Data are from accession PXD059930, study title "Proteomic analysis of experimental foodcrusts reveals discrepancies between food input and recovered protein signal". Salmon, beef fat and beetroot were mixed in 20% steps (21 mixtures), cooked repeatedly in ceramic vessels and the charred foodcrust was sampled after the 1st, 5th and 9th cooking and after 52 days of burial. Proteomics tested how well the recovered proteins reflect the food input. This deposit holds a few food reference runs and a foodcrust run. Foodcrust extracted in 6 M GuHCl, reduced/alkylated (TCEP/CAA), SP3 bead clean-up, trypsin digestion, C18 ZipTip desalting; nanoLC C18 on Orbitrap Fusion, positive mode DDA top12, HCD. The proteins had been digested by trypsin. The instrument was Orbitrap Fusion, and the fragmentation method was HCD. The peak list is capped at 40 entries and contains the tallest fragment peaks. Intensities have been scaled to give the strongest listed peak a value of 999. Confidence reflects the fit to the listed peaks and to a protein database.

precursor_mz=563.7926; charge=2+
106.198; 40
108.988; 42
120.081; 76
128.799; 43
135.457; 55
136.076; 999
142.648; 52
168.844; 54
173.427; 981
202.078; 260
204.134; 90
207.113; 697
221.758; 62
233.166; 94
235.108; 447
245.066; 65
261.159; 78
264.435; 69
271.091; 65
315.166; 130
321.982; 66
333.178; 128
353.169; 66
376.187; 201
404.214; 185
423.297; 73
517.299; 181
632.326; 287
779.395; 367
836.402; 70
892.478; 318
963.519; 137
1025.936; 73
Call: YALFDLAEGK
Assignment confidence: 99%
PTMs: none
Calculated mass: 1125.5706 Da
Precursor error: +0.0 ppm
Matched intensity: 67%
Bond coverage: 8 of 9
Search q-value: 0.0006
From protein: M-protein, striated muscle isoform X1 (LOC106578695, A0A1S3NCS2)
Residues: 587-596
Taxon: Salmo salar
Measured neutral mass: 1125.571 Da
Residues the ladder does not order: G9-K10
Matched peaks: immonium Y = 136.076, a2 = 207.113, b2 = 235.108, y7 = 779.395, y8 = 892.478, y6 = 632.326, int. LFD = 376.187, y4 = 404.214, y5 = 517.299, y9 = 963.519, y3-H2O = 315.166, y3 = 333.178, int. LF-CO = 233.166, y2 = 204.134, int. LF = 261.159, immonium F = 120.081